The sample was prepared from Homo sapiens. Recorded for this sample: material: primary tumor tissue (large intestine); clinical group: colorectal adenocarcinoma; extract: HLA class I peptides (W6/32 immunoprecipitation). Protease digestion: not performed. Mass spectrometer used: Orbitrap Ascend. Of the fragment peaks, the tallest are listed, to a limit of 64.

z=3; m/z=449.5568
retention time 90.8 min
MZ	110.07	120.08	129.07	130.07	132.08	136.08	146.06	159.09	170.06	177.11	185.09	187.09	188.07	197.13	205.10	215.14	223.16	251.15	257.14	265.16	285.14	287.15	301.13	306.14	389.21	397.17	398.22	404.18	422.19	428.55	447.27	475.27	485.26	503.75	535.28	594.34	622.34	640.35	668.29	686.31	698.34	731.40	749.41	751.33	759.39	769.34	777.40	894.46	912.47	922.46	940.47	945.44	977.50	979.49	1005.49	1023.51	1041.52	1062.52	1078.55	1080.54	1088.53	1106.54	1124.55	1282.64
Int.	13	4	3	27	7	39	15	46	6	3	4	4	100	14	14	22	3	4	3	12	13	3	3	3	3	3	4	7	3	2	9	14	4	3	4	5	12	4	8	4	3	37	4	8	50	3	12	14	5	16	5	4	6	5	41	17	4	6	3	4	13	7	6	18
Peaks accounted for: 205.10 (y1); 306.14 (y2); 640.35 (b5); 777.40 (b6); 389.21 (b6^2); 940.47 (b7); 1041.52 (b8); 187.09 (y1-H2O); 475.27 (b4-H2O); 622.34 (b5-H2O); 759.39 (b6-H2O); 922.46 (b7-H2O); 1023.51 (b8-H2O); 1124.55 (b9-H2O); 215.14 (a2); 749.41 (a6); 912.47 (a7); 398.22 (internal LHF); 422.19 (internal HFH); 535.28 (internal LHFH); 110.07 (imm. H); 120.08 (imm. F); 136.08 (imm. Y); 159.09 (imm. W)
Best match: EILHFHYTTW [0.99]
Modifications: none
Chemical formula: C66H87N15O16
Bonds covered: 5 of 9
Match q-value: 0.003
From protein: Tyrosine-protein phosphatase non-receptor type 1 (PTPN1, P18031)
Protein positions: 170-179
Species: Homo sapiens